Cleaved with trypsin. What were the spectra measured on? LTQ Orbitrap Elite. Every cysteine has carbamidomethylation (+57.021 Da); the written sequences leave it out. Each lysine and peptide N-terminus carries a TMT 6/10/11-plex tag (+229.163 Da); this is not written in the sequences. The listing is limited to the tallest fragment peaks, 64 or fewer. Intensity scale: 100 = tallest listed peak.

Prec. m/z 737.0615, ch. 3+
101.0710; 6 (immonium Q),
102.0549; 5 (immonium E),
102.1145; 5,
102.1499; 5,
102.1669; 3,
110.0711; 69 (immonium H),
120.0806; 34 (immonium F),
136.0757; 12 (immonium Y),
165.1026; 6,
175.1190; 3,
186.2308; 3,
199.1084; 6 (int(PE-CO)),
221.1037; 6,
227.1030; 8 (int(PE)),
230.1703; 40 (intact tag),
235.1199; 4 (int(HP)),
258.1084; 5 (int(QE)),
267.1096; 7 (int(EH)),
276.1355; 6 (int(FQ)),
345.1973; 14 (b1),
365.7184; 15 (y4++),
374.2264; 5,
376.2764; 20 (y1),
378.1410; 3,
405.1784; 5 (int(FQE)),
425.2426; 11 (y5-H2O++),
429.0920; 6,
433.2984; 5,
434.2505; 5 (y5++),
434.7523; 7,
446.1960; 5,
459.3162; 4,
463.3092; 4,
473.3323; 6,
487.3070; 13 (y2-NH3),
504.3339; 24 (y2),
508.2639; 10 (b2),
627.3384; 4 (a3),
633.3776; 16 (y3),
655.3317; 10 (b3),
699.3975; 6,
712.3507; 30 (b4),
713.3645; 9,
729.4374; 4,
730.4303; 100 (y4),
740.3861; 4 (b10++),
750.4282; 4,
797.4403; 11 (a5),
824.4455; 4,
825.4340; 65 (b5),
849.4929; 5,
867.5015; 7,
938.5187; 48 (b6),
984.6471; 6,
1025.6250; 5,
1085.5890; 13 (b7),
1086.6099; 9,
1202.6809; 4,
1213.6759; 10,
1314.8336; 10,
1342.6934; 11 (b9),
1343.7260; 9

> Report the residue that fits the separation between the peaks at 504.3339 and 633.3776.
Here the gap is 129.0437, a match for glutamate (E) with its residue mass of 129.0426.

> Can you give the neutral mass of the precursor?
2208.163 Da, from (m/z − 1.00728) × 3.

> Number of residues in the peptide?
Its length is 14 residues.

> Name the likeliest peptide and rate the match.
DYFGLIFQEHPEQK
Probability: 0.99
Not ruled out: none found

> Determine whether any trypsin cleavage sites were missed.
Zero.

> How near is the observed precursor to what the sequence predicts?
The deviation from the calculated m/z of 737.0613 is +0.3 ppm.

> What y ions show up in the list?
y1, y2, y3, y4 and y5.

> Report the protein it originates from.
Erythrocyte membrane protein band 4.1-like 2 (Epb41l2, A0A0G2K162), residues 252 to 265.